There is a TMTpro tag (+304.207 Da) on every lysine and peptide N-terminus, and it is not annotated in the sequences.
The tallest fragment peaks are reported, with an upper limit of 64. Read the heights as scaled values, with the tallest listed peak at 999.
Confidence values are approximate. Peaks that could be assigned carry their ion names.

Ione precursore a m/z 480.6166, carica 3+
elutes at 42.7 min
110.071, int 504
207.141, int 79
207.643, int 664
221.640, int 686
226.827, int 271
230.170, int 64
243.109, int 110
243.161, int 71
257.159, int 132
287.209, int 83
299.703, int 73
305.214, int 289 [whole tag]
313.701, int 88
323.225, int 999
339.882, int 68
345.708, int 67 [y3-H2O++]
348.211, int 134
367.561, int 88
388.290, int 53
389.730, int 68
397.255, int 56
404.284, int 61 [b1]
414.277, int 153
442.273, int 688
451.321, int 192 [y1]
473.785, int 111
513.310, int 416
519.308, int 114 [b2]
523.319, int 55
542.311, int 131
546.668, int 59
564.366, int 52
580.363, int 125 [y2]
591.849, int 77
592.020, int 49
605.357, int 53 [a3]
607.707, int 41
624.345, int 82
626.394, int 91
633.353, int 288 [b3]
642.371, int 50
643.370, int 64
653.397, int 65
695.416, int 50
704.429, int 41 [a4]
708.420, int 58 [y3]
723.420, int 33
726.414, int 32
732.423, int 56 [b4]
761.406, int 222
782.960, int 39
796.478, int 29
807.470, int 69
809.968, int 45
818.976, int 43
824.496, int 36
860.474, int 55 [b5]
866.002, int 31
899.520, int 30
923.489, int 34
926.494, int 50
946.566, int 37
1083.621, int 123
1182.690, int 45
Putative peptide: VDNVQEK
Est. probability: 90%
Next best: none close
PTMs: only the fixed ones
Molecular formula: C50[13C]14H108N12[15N]4O20
Mass error: +0.2 ppm
Matched intensity: 16%
Bonds covered: 6 of 6
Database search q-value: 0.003

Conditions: Protease: trypsin. Tandem mass spectra were obtained on Orbitrap Fusion Lumos.